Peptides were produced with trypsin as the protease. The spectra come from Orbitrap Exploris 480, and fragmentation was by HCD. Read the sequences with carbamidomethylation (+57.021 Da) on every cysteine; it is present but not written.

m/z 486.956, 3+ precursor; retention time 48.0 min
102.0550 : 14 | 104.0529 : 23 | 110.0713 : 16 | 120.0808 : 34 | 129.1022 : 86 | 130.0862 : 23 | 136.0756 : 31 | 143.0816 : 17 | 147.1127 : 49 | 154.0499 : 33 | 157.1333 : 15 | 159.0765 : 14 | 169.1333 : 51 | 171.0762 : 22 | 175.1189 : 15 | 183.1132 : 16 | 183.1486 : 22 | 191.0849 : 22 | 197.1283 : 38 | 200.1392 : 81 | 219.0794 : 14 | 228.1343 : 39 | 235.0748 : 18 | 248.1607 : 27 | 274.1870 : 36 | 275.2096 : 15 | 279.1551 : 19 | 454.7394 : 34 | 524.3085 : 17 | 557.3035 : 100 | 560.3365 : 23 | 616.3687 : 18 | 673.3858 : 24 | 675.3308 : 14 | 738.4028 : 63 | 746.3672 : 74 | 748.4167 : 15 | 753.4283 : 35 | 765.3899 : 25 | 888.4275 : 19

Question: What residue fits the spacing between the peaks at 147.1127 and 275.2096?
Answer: A gap of 128.0969 fits lysine (K), residue mass 128.0950.

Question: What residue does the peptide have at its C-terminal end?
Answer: Lysine, written K.

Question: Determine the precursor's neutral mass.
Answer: M = (m/z − 1.00728) × 3 = 1457.846 Da.

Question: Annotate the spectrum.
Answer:
147.1127 y1 +K
275.2096 y2 +K
560.3365 y5 +GVE
748.4167 y7 +ST
616.3687 y11^2
673.3858 y12^2 +N
228.1343 b2 +LN
129.1022 y1-18
130.0862 y1-17
200.1392 a2
102.0550 imm E

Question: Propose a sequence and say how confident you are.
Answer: LNLKEISTGVEKK, very strong